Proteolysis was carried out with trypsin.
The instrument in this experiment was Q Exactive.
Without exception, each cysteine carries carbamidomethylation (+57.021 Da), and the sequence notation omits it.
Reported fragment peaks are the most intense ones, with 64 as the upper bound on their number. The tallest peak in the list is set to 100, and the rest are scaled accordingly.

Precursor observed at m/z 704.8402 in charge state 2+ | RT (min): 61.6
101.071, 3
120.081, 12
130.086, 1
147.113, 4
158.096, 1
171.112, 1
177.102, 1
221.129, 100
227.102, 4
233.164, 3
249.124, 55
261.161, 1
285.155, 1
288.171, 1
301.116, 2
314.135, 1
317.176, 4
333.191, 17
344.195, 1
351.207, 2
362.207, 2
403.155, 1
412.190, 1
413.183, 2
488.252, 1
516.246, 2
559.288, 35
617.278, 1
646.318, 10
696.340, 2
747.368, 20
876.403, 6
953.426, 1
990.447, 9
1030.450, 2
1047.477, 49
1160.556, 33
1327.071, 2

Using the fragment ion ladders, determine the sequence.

Precursor record: m/z 704.8402 | charge 2+ | neutral mass 1407.666 Da.

Here is the y series, read from the C-terminus and starting from water plus a proton (19.018):
y1 147.113: +128.095 = K
y2 333.191: +186.078 = W
y4 559.288: +226.097 = a gap that fits E + P (order open)
y5 646.318: +87.030 = S
y6 747.368: +101.050 = T
y7 876.403: +129.035 = E
y8 990.447: +114.044 = N
y9 1047.477: +57.030 = G
y10 1160.556: +113.079 = L/I
Difference between MH+ and the last y ion: 248.12 = a gap that fits F + T (order open)

b series, N-terminal residue first, counted from a proton (1.007):
b2 249.124: +248.117 = a gap that fits F + T (order open)
b3 362.207: +113.083 = L/I

So far the sequence reads [gap 248.117]LGNETS[gap 226.097]WK, with masses in place of the unread parts. L = Leu or Ile.

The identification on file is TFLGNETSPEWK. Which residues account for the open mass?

248.117 = TF (calculated 248.116)
226.097 = PE (calculated 226.095)
The peptide's calculated mass is 1407.667 Da.

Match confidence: near certain, 99%
Peaks accounted for: 147.113: y1; 333.191: y2; 559.288: y4; 646.318: y5; 747.368: y6; 876.403: y7; 990.447: y8; 1047.477: y9; 1160.556: y10; 249.124: b2; 362.207: b3; 130.086: y1-NH3; 1030.450: y9-NH3; 344.195: b3-H2O; 516.246: b5-NH3; 221.129: a2; 171.112: internal LG; 227.102: internal PE; 233.164: internal FL-CO; 261.161: internal FL; 285.155: internal LGN; 301.116: internal GNE; 314.135: internal SPE; 413.183: internal PEW; 120.081: Imm-F